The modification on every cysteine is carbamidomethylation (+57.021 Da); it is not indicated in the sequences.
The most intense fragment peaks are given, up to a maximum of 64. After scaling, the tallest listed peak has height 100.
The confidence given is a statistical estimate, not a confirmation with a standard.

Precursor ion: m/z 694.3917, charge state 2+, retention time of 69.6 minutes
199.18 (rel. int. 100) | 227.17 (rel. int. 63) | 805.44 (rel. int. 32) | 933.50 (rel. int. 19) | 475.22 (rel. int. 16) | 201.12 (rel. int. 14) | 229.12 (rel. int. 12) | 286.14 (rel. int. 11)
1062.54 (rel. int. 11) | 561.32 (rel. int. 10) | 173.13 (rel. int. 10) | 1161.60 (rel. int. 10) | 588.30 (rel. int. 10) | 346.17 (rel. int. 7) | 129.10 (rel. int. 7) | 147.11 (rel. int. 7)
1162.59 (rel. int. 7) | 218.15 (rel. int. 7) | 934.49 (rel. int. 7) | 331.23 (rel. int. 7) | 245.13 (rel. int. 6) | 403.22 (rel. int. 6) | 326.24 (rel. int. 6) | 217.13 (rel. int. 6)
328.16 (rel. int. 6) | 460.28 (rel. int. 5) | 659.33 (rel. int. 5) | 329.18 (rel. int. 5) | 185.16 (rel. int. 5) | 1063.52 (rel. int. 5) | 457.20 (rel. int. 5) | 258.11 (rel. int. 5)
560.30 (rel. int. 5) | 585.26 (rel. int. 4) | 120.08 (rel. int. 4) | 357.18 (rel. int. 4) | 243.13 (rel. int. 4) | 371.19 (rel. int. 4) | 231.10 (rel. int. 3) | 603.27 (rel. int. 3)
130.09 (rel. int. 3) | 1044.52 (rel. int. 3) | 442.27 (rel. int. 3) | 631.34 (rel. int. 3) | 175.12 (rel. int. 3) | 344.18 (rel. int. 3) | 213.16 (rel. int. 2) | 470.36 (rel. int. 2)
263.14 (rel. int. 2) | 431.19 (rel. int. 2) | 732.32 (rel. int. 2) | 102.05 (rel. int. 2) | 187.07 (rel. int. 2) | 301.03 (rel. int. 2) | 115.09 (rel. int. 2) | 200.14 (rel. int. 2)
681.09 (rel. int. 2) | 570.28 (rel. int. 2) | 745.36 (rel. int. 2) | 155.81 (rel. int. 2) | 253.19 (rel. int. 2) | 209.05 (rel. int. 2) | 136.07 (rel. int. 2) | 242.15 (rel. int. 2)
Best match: LIVEGAPFTEIAK
Conf.: very high, 99%
PTMs: none; Molecular formula: C65H106N14O19; Mass error: -5.1 ppm; Intensity explained: 83%; Cleavages seen: 9 of 12; Protein match: Putative Universal stress protein (NITMOv2_3830, A0A0K2GH90); Location: 97-109; Taxon: Nitrospira moscoviensis; Observed mass: 1386.769 Da
Ions assigned:
ion	m/z
y1	147.11
y2	218.15
y3	331.23
y4	460.28
y5	561.32
y7	805.44
y7++	403.22
y9	933.50
y10	1062.54
y11	1161.60
b2	227.17
b3	326.24
y1-H2O	129.10
y1-NH3	130.09
y2-H2O	200.14
y2-NH3	201.12
y4-H2O	442.27
y10-H2O	1044.52
a2	199.18
int(IV-CO)	185.16
int(EG)	187.07
int(IV)	213.16
int(PF-CO)	217.13
int(VE)	229.12
int(TE)	231.10
int(EI)	243.13
int(PF)	245.13
int(EGA)	258.11
int(VEG)	286.14
int(PFT-H2O)	328.16
int(TEI)	344.18
int(PFT)	346.17
int(VEGA)	357.18
int(PFTE)	475.22
int(PFTEI)	588.30
int(PFTEIA)	659.33
Imm-E	102.05
Imm-F	120.08

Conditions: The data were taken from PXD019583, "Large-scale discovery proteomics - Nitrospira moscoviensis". Sample species: Nitrospira moscoviensis. Conditions of this sample: run type: fraction series; strain: M-1; genome: NZ_CP011801.1; material: cells; medium: NOB mineral salts medium with nitrite; setting: membrane bioreactor, steady state; extract: soluble protein fraction, high pH reversed-phase fractionated; fraction: high pH fraction 5. enzyme=trypsin. Instrument of acquisition: Q Exactive.